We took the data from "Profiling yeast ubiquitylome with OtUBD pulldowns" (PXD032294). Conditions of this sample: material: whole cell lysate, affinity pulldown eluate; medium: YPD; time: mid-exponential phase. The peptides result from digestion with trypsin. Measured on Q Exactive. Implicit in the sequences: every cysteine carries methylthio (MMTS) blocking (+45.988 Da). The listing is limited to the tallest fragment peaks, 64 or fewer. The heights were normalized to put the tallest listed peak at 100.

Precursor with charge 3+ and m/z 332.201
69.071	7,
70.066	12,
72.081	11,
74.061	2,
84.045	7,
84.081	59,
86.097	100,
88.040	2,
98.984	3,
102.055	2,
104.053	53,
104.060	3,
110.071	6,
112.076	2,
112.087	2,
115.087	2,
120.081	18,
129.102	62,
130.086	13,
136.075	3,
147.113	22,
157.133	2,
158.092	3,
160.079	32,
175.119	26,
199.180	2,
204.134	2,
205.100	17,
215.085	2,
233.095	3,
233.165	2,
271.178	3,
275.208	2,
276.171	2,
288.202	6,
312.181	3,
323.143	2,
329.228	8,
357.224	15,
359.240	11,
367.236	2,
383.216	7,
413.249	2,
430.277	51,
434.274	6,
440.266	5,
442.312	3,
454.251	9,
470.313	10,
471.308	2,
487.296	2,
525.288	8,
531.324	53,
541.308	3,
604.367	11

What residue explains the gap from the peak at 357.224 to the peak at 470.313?
Spacing 113.089 -> leucine or isoleucine (L/I), residue mass 113.084.

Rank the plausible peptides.
1) RSILAAAHR | 0.99

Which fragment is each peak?
86.097 L/I immonium | 110.071 H immonium | 112.087 R-NH3 immonium | 158.092 y1-NH3+ | 175.119 y1+ | 271.178 b5++ | 312.181 y2+ | 329.228 a3+ | 357.224 b3+ | 383.216 y3+ | 442.312 a4+ | 454.251 y4+ | 470.313 b4+ | 525.288 y5+